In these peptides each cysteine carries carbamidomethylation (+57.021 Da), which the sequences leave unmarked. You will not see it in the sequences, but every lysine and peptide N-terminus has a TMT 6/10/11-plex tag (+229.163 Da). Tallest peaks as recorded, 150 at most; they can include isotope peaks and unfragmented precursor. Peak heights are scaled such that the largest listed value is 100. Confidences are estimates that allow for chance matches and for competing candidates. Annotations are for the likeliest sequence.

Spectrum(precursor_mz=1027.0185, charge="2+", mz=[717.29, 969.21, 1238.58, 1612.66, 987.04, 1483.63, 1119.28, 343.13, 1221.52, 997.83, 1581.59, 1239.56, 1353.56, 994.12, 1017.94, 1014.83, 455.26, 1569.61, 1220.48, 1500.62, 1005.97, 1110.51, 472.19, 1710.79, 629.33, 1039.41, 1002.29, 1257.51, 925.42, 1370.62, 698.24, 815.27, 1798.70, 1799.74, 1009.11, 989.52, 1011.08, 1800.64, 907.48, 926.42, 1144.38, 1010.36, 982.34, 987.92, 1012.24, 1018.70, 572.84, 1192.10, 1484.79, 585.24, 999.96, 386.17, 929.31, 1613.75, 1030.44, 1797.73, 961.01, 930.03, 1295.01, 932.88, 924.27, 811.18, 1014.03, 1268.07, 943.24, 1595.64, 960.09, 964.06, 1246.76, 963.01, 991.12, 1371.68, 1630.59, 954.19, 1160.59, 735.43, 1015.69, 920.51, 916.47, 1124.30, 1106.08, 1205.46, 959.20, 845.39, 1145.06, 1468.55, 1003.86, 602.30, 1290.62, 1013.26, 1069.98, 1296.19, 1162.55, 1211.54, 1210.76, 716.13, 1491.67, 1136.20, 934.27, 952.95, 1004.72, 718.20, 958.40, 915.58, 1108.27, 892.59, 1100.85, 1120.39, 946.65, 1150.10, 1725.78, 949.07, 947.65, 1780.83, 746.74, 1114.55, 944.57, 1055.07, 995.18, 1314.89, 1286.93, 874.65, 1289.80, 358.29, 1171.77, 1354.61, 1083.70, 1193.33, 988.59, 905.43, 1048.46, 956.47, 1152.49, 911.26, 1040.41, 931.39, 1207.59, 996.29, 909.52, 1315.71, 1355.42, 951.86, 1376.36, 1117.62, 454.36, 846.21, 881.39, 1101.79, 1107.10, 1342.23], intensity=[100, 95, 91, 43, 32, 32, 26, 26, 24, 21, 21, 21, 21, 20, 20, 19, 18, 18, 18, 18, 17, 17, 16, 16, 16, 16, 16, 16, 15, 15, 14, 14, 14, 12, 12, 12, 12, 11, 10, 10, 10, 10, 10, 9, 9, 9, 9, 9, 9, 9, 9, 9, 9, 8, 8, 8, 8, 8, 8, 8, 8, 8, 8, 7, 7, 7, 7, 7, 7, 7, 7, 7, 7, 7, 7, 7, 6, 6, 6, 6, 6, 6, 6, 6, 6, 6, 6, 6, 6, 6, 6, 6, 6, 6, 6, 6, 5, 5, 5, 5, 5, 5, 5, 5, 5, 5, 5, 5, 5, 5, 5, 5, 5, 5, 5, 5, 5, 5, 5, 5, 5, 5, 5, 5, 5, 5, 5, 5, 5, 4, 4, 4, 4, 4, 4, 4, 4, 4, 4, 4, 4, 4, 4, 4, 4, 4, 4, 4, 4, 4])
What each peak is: y3 +PAR (343.13); y4 +E (472.19); y5 +I (585.24); y6 +L (698.24); y8 +NL (925.42); y9 +N (1039.41); y10 +A (1110.51); y11 +Q (1238.58); y12 +D (1353.56); y13 +F (1500.62); b2 +GV (386.17); b5 +S(+79.97)FD (815.27); b6 +Q (943.24); b11 (1468.55); b12 +I (1581.59); b13 +E (1710.79); y8-H2O (907.48); y11-H2O (1220.48); y11-NH3 (1221.52); y14-H3PO4 (1569.61); b3-H3PO4 (455.26); b4-H3PO4 (602.30); b5-H3PO4 (717.29); b6-H3PO4 (845.39); b7-H3PO4 (916.47); b8-H3PO4 (1030.44); b9-H3PO4 (1144.38); b10-H3PO4 (1257.51); b11-H3PO4 (1370.62); b12-H3PO4 (1483.63); b13-H3PO4 (1612.66); b15-H3PO4 (1780.83); a2 (358.29); parent-H2O++ (1017.94); b5-H3PO4 isotope (718.20); b6-H3PO4 isotope (846.21); y9 isotope (1040.41); y11 isotope (1239.56); y12 isotope (1354.61); b11-H3PO4 isotope (1371.68); b12-H3PO4 isotope (1484.79); b13-H3PO4 isotope (1613.75)
Sequences that fit:
#1 GVS(+79.97)FDQANNLLIEPAR (very high, 99%)
Modifications: phosphorylation on S3 | Elemental formula: C84[13C]4H143N23[15N]O30P | Calculated mass: 2052.0244 Da | Error: -1.0 ppm | Matched intensity: 45% | Protein: Protein scribble homolog (SCRIB, Q14160) | Location: 706-721 | Residues the ladder does not order: G1-V2, N9-L10, P14-R16

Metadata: The sample was obtained from Homo sapiens. Sample details: material: liver biopsy; clinical group: chronic hepatitis C virus infection; treatment: before and after direct-acting antiviral therapy mixed in TMT plex. Which instrument? Orbitrap Fusion. Fragment m/z values are accurate only to about 0.5.